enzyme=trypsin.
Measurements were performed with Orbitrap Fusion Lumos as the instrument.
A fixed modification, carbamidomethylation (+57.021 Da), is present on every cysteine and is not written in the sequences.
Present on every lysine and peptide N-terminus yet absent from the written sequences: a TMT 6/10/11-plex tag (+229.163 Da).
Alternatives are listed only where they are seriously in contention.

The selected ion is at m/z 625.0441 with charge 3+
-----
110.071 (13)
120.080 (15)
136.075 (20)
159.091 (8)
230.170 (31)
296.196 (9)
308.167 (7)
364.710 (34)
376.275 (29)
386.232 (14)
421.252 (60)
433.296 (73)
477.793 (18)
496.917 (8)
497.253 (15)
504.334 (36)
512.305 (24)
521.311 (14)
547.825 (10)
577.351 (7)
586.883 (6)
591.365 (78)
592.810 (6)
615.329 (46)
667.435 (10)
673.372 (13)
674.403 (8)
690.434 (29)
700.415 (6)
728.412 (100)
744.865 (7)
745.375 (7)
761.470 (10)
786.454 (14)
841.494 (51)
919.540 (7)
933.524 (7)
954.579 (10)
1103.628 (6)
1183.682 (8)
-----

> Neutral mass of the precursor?
M = (m/z − 1.00728) × 3 = 1872.110 Da.

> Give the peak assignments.
tag ion = 230.170 | y1+ = 376.275 | y2+ = 433.296 | y3+ = 504.334 | y4+ = 591.365 | b4+ = 615.329 | y5+ = 690.434 | a5+ = 700.415 | b5+ = 728.412 | y6+ = 761.470 | b6+ = 841.494 | y8+ = 919.540 | b7+ = 954.579 | b10+ = 1183.682

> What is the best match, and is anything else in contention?
GAEQLLLSAAVSAGK (very high, 99%)

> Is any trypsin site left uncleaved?
No missed cleavages.